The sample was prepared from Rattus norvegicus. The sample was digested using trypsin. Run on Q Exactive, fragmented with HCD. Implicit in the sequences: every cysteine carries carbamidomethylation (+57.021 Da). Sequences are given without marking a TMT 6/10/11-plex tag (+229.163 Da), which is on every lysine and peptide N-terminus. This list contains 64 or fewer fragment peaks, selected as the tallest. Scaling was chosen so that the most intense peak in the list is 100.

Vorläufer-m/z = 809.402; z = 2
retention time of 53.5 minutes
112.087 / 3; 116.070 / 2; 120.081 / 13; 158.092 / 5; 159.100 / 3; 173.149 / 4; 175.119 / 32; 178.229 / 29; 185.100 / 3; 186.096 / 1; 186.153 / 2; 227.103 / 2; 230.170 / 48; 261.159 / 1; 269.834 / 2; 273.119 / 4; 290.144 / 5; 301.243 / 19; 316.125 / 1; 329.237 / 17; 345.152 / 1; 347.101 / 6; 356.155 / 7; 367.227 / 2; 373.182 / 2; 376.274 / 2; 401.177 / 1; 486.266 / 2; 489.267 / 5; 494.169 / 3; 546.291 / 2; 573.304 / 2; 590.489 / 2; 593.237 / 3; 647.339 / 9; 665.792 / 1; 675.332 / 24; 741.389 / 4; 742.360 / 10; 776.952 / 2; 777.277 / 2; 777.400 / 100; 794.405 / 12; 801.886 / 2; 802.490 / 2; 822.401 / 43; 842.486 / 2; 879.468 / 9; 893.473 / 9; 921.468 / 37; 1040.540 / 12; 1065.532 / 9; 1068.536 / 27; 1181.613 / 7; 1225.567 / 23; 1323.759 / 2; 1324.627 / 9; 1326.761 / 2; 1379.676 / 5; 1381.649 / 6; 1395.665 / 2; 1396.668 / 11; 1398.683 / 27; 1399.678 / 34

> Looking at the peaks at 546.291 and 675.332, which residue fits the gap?
Spacing 129.041 -> glutamate (E), residue mass 129.043.

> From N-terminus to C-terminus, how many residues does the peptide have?
A total of 11 residues.

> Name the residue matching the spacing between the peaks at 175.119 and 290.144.
The spacing comes out at 115.025. That corresponds to aspartate (D), residue mass 115.027.

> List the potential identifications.
VCGEFVFLM[Oxidation]DR [confident]

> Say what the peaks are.
112.087 [R-NH3 immonium], 120.081 [F immonium], 158.092 [y1-NH3], 175.119 [y1], 230.170 [intact tag], 273.119 [y2-NH3], 290.144 [y2], 301.243 [a1], 329.237 [b1], 347.101 [internal-CGE], 373.182 [y3-CH4SO], 486.266 [y4-CH4SO], 489.267 [b2], 494.169 [internal-CGEF], 546.291 [b3], 647.339 [a4], 675.332 [b4], 777.400 [parent-CH4SO²⁺], 794.405 [a5], 822.401 [b5], 879.468 [y7-CH4SO], 893.473 [a6], 921.468 [b6], 1040.540 [a7], 1065.532 [y9-CH4SO], 1068.536 [b7], 1181.613 [b8], 1225.567 [y10-CH4SO], 1379.676 [b10-CH4SO]

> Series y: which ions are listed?
y1 and y2.

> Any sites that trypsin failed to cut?
None.

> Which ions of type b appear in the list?
b1, b2, b3, b4, b5, b6, b7 and b8.

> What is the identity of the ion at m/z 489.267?
What appears at m/z 489.267 is b2, namely the first 2 residues (VC), charge 1+.